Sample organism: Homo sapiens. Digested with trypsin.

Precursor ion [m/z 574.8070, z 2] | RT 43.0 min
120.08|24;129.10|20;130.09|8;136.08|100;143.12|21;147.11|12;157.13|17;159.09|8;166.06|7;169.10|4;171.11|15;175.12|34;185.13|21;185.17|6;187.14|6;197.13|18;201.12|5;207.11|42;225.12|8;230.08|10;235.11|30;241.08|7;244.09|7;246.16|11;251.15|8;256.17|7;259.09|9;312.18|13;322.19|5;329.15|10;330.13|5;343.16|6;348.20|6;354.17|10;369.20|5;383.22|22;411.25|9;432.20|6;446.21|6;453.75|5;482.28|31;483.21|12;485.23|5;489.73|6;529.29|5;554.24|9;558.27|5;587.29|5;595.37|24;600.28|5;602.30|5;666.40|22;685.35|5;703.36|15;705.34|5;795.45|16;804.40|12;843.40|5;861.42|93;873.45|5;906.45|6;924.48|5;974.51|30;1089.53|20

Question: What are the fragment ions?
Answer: y1 (175.12), y2 (246.16), y3 (383.22), y4 (482.28), y5 (595.37), y6 (666.40), y7 (795.45), y8 (924.48), b2 (225.12), b3 (354.17), b4 (483.21), b5 (554.24), b9 (974.51), y8-H2O^2+ (453.75), b2-H2O (207.11), a2 (197.13), internal EEA (330.13)

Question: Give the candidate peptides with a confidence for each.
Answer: [Gln->pyro-Glu]-QLEEALVHAR, probability 99%

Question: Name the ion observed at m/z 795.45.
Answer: The peak at m/z 795.45 belongs to y7, i.e. the last 7 residues (EALVHAR), charge 1+.

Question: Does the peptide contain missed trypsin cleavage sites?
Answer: None present.